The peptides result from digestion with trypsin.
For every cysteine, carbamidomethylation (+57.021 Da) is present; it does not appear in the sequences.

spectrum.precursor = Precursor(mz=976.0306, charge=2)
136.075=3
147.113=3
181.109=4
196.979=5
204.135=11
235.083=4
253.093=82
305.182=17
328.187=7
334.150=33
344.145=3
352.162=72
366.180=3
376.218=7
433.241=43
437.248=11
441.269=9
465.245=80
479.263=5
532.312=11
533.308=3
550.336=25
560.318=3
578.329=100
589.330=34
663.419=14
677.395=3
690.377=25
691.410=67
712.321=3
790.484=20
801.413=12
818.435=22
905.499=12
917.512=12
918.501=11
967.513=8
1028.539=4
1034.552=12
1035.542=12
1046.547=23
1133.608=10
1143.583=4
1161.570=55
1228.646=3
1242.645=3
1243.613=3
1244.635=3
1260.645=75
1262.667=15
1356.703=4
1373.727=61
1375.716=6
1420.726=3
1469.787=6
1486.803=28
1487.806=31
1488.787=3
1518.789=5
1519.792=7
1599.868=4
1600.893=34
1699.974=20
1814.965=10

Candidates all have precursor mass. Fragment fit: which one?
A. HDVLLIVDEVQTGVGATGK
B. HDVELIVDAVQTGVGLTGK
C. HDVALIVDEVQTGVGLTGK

Chosen: A (HDVLLIVDEVQTGVGATGK). The number of matched b and y ions is 24 for A, 6 for B and 6 for C.

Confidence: very high
Matched peaks:
* 147.113 = y1
* 204.135 = y2
* 235.083 = b2-H2O
* 253.093 = b2
* 305.182 = y3
* 328.187 = int DVL
* 334.150 = b3-H2O
* 344.145 = int VDE
* 352.162 = b3
* 376.218 = y4
* 433.241 = y5
* 437.248 = a4
* 441.269 = int DVLL
* 465.245 = b4
* 532.312 = y6
* 550.336 = a5
* 560.318 = b5-H2O
* 578.329 = b5
* 589.330 = y7
* 663.419 = a6
* 690.377 = y8
* 691.410 = b6
* 790.484 = b7
* 801.413 = y9-NH3
* 818.435 = y9
* 905.499 = b8
* 917.512 = y10
* 967.513 = precursor-NH3++
* 1028.539 = y11-H2O
* 1034.552 = b9
* 1046.547 = y11
* 1133.608 = b10
* 1161.570 = y12
* 1242.645 = y13-H2O
* 1243.613 = y13-NH3
* 1244.635 = b11-NH3
* 1260.645 = y13
* 1356.703 = y14-NH3
* 1373.727 = y14
* 1469.787 = y15-NH3
* 1486.803 = y15
* 1487.806 = y15 isotope